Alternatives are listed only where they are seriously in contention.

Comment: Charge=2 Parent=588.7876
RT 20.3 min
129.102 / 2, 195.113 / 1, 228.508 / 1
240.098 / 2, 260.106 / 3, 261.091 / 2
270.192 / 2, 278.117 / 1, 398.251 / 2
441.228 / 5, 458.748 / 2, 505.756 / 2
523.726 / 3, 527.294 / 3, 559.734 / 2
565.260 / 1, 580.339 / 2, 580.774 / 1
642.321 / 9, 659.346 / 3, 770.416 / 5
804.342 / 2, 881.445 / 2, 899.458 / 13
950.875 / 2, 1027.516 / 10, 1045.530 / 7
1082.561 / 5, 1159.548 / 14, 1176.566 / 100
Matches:
1. RLQEDKEQM	99%
Modifications: none
Molecular formula: C47H81N15O18S
Mass error: +0.1 ppm
Share of listed intensity explained: 75%
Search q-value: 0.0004
Order not shown by the fragments: R1-L2
Annotated peaks:
129.102 / 2 ?, 195.113 / 1 ?, 228.508 / 1 ?
240.098 / 2 ?, 260.106 / 3 y2-H2O, 261.091 / 2 y2-NH3
270.192 / 2 b2, 278.117 / 1 y2, 398.251 / 2 b3
441.228 / 5 b7-H2O 2+, 458.748 / 2 ?, 505.756 / 2 ?
523.726 / 3 ?, 527.294 / 3 b4, 559.734 / 2 ?
565.260 / 1 ?, 580.339 / 2 ?, 580.774 / 1 ?
642.321 / 9 b5, 659.346 / 3 ?, 770.416 / 5 b6
804.342 / 2 ?, 881.445 / 2 b7-H2O, 899.458 / 13 b7
950.875 / 2 ?, 1027.516 / 10 b8, 1045.530 / 7 ?
1082.561 / 5 ?, 1159.548 / 14 ?, 1176.566 / 100 parent

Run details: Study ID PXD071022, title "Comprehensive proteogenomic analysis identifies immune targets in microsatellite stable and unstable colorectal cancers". The sample material stems from Homo sapiens. Sample conditions: material: primary tumor tissue (colon); clinical group: mucinous adenocarcinoma; extract: HLA class I peptides (W6/32 immunoprecipitation). The peptides were analyzed without enzymatic digestion. Measurements were performed with Orbitrap Ascend as the instrument.